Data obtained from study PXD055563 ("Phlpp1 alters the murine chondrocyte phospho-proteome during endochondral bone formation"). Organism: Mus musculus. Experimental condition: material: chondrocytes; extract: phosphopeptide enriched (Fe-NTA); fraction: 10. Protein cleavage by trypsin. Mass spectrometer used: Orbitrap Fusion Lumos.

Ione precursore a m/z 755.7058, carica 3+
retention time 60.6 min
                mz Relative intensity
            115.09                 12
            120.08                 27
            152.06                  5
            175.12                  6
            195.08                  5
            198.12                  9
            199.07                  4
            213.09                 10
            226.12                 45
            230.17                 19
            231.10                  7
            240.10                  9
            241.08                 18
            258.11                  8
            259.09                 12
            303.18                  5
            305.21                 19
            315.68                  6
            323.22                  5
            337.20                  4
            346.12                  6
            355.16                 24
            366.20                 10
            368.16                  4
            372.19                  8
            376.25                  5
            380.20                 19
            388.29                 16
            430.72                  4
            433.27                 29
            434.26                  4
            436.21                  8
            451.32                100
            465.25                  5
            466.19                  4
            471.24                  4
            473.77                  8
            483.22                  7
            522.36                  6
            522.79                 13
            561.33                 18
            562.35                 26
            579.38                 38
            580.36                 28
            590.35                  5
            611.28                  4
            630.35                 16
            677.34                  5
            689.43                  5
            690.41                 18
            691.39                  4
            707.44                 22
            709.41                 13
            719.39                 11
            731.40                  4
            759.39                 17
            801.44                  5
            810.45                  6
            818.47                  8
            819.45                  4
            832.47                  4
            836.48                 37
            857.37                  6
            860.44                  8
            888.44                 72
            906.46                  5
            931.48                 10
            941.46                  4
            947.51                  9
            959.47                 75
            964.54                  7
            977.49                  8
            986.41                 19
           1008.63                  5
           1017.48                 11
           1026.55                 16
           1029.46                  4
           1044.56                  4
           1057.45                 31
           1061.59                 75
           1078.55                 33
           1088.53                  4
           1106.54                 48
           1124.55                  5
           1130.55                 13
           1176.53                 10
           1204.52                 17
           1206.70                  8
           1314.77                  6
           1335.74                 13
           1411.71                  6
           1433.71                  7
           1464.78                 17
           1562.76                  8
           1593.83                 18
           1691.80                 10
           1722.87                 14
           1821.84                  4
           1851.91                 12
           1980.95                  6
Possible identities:
- (tmtpro)-QQS(ph)EEAFPQEQQK(tmtpro)	near certain, 99%
Chemical formula: C82[13C]14H152N21[15N]4O35P | Matched intensity: 64% | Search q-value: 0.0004 | Protein match: D-glucuronyl C5-epimerase (Glce, Q9EPS3) | Protein positions: 71-83 | Residues whose order the peaks leave open: S3-E4
Matched peaks: 120.08 [F immonium], 198.12 [internal PQ-CO], 226.12 [internal PQ], 231.10 [internal EE-CO], 240.10 [internal QE-H2O], 241.08 [internal EE-H2O], 258.11 [internal QE], 259.09 [internal EE], 305.21 [tag ion], 355.16 [internal PQE], 433.27 [b1], 451.32 [y1], 473.77 [y5-H2O++], 483.22 [internal PQEQ], 522.79 [y6-NH3++], 561.33 [b2], 562.35 [y2-NH3], 579.38 [y2], 611.28 [internal PQEQQ], 630.35 [b3-H3PO4], 689.43 [y3-H2O], 690.41 [y3-NH3], 707.44 [y3], 759.39 [b4-H3PO4], 818.47 [y4-H2O], 819.45 [y4-NH3], 836.48 [y4], 857.37 [b4], 888.44 [b5-H3PO4], 947.51 [y5-NH3], 959.47 [b6-H3PO4], 964.54 [y5], 986.41 [b5], 1029.46 [a6], 1044.56 [y6-NH3], 1057.45 [b6], 1061.59 [y6], 1106.54 [b7-H3PO4], 1176.53 [a7], 1204.52 [b7]